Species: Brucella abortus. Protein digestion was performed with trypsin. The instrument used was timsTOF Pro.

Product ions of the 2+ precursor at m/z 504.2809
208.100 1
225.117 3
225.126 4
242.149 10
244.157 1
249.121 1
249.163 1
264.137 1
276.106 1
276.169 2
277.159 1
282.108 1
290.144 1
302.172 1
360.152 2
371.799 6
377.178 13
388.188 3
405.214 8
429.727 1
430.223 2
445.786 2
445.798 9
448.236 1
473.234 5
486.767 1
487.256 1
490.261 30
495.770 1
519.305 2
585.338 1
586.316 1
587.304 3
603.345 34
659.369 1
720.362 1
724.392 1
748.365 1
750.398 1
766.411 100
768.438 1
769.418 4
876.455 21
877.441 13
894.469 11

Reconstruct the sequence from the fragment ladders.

The precursor ion at m/z 504.2809 carries charge 2+, so its neutral mass is 1006.547 Da.

Series: y; read from: C-terminus; start: water plus a proton (19.018):
y2 290.144: +271.126 = possibly D + R
y3 377.178: +87.034 = S
y4 490.261: +113.083 = L/I
y5 603.345: +113.084 = L/I
y6 766.411: +163.066 = Y
y7 894.469: +128.058 = Q
From the end of the y ladder to the whole peptide (MH+): 113.09 = L/I

b ions in order from the N-terminus, measured from a proton (1.007):
b2 242.149: +241.142 = possibly L/I + Q
b3 405.214: +163.065 = Y

Combined: LQYLLS[271.126 Da]. These steps give only the mass of each gap. Any L could be I.

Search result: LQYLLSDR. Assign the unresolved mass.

The gap of 271.126 is DR, calculated 271.128.
Peptide mass: 1006.545 Da (calculated).

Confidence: almost certain
Fragment matches: y2 +DR (290.144), y3 +S (377.178), y4 +L (490.261), y5 +L (603.345), y5^2+ (302.172), y6 +Y (766.411), y7 +Q (894.469), b2 +LQ (242.149), b3 +Y (405.214), y3-NH3 (360.152), y4-NH3 (473.234), y5-H2O (585.338), y5-NH3 (586.316), y7-H2O (876.455), y7-NH3 (877.441), b2-NH3 (225.126), b3-NH3 (388.188), parent-NH3^2+ (495.770)